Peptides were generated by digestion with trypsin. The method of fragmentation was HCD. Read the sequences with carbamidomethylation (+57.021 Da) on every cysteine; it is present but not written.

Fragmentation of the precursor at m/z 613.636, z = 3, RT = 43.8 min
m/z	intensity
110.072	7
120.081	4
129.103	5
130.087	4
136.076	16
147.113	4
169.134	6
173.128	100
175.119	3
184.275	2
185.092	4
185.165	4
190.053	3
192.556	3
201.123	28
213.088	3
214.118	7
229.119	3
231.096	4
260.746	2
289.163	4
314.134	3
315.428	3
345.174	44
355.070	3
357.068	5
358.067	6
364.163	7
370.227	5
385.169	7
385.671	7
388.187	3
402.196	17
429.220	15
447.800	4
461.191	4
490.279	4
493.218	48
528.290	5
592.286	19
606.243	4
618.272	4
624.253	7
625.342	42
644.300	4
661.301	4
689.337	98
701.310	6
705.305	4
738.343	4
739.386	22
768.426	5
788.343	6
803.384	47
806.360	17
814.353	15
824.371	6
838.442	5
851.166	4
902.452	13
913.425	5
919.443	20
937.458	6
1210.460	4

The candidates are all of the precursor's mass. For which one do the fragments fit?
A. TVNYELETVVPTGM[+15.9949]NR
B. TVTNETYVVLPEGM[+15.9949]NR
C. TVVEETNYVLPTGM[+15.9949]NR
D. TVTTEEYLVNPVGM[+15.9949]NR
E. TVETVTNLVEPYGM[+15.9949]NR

Answer: D

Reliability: confident, 99%
Peak assignments:
mz,ion
136.076,Y immonium
173.128,a2
175.119,y1
201.123,b2
213.088,internal TE-H2O
214.118,internal VN
231.096,internal TE
289.163,y2
345.174,y6++
402.196,y7++
429.220,y4-CH4SO
461.191,internal TTEE
493.218,y4
528.290,y5-CH4SO
592.286,y5
625.342,y6-CH4SO
661.301,b6
689.337,y6
739.386,y7-CH4SO
803.384,y7
806.360,b7-H2O
824.371,b7
902.452,y8
919.443,b8-H2O
937.458,b8